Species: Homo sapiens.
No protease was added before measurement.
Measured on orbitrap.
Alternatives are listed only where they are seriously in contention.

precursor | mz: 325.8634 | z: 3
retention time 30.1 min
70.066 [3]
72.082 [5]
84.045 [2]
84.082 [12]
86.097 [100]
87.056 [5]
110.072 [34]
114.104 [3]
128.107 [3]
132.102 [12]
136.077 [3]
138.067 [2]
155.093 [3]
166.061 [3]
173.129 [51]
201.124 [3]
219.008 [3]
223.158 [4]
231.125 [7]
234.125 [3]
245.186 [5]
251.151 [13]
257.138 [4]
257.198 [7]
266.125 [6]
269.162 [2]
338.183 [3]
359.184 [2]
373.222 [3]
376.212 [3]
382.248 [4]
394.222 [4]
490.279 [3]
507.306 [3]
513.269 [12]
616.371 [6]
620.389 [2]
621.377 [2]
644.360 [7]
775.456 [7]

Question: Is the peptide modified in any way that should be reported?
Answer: None to report.

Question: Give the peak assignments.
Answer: 84.045 imm Q-NH3; 84.082 imm K-NH3; 86.097 imm L/I; 110.072 imm H; 132.102 y1; 173.129 a2; 201.124 b2; 223.158 internal LH-CO; 245.186 y2; 251.151 internal LH; 266.125 internal HQ; 338.183 b3; 382.248 y3; 394.222 internal HQK; 507.306 internal LHQK; 621.377 y5-NH3; 775.456 y6

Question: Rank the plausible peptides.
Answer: SLHQKHLL
Certainty: 85%
Competing matches: HLSQHKII [5%]; HLSKHQLI [5%]

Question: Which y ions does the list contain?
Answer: y1, y2, y3 and y6.

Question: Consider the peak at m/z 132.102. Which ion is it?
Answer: The ion at m/z 132.102 is y1, corresponding to the last residue (L), charge 1+.

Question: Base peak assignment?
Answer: The peak at m/z 86.097 belongs to imm L/I, i.e. the immonium ion of leucine or isoleucine.